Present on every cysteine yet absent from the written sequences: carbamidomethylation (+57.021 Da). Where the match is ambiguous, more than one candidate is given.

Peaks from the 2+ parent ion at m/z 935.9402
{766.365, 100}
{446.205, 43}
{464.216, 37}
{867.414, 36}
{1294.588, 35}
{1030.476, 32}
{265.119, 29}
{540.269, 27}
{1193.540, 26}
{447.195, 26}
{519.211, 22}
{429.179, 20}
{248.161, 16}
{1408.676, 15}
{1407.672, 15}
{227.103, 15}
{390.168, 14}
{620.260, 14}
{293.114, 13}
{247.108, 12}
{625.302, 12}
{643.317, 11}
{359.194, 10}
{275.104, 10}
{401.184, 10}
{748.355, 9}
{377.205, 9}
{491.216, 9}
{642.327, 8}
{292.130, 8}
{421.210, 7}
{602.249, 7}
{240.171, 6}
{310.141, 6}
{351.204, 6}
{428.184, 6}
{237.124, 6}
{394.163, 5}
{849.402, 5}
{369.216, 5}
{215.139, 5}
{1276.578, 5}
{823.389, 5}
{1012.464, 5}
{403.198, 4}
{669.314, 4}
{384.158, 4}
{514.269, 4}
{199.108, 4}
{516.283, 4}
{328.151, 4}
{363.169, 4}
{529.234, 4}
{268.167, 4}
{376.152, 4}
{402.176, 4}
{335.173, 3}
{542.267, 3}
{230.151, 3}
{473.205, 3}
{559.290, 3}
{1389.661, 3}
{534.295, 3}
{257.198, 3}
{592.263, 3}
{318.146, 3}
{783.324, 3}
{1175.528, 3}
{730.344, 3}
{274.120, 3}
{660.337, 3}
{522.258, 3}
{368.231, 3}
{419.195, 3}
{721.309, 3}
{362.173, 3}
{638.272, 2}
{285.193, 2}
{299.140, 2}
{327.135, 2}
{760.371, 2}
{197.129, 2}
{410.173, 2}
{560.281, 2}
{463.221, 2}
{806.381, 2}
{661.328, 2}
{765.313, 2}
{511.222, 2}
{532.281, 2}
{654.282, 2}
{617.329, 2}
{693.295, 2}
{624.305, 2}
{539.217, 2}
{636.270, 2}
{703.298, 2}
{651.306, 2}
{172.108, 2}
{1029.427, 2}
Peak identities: 248.161 is y2 | 377.205 is y3 | 540.269 is y4 | 669.314 is y5 | 766.365 is y6 | 867.414 is y7 | 1030.476 is y8 | 1193.540 is y9 | 1294.588 is y10 | 1407.672 is y11 | 293.114 is b2 | 464.216 is b3 | 230.151 is y2-H2O | 359.194 is y3-H2O | 522.258 is y4-H2O | 651.306 is y5-H2O | 748.355 is y6-H2O | 849.402 is y7-H2O | 1012.464 is y8-H2O | 1175.528 is y9-H2O | 1276.578 is y10-H2O | 1389.661 is y11-H2O | 275.104 is b2-H2O | 446.205 is b3-H2O | 559.290 is b4-H2O | 660.337 is b5-H2O | 661.328 is b5-NH3 | 265.119 is a2 | 197.129 is int LT-H2O | 199.108 is int TP | 215.139 is int LT | 227.103 is int PE | 257.198 is int K[Carbamyl]L-CO | 285.193 is int K[Carbamyl]L | 299.140 is int YY-CO | 310.141 is int TPE-H2O | 327.135 is int YY | 328.151 is int TPE | 335.173 is int YK[Carbamyl] | 362.173 is int YTP | 376.152 is int YET-H2O | 390.168 is int PEY | 394.163 is int YET | 410.173 is int TYY-H2O | 428.184 is int TYY | 491.216 is int YTPE | 519.211 is int PEYE | 529.234 is int TYYT | 620.260 is int PEYET | 1408.676 is y11 isotope
Assignment: EYK[Carbamyl]LTYYTPEYETK (0.90)
Modified residues: carbamylation on K3
Cleavages seen: 11 of 13
Measured neutral mass: 1869.866 Da
Residues the ladder does not order: E1-Y2, T13-K14

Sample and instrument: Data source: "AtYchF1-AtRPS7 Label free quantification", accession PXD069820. The sample material stems from Arabidopsis thaliana. Enzyme: trypsin. Spectra were acquired by HCD fragmentation; the instrument was Orbitrap Fusion Lumos.